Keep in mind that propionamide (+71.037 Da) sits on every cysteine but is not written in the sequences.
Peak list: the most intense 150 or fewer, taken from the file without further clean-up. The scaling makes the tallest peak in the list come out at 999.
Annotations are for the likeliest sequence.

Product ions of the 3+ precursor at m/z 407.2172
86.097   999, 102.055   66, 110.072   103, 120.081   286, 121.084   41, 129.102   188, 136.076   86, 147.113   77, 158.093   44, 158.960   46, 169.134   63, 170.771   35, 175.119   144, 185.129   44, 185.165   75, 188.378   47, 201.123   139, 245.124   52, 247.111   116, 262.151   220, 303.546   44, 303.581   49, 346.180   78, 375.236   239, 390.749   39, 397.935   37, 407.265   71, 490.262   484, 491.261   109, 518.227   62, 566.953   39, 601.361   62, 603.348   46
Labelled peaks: 175.119 y1, 262.151 y2, 375.236 y3, 490.262 y4, 603.348 y5, 247.111 b2, 346.180 b3, 158.093 y1-NH3, 245.124 y2-NH3, 185.129 internal AL, 201.123 internal IS, 86.097 immonium L/I, 102.055 immonium E, 491.261 y4 13C
Best candidate: VM(ox)VAEALDISR
Confidence in the match: 99%
Mods: oxidation on M2; Theoretical neutral mass: 1218.6278 Da; Explained intensity: 66%; Cleavages seen: 7 of 10; Stretches of unproven order: V1-M2, A4-A6

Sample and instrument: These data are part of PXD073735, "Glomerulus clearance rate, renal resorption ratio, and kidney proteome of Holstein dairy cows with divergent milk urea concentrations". Biological source: Bos taurus. Recorded for this sample: strain: German Holstein; material: kidney cortex and medulla; medium: total mixed ration, 15% crude protein. The protease here was trypsin. Mass spectrometer: Q Exactive HF.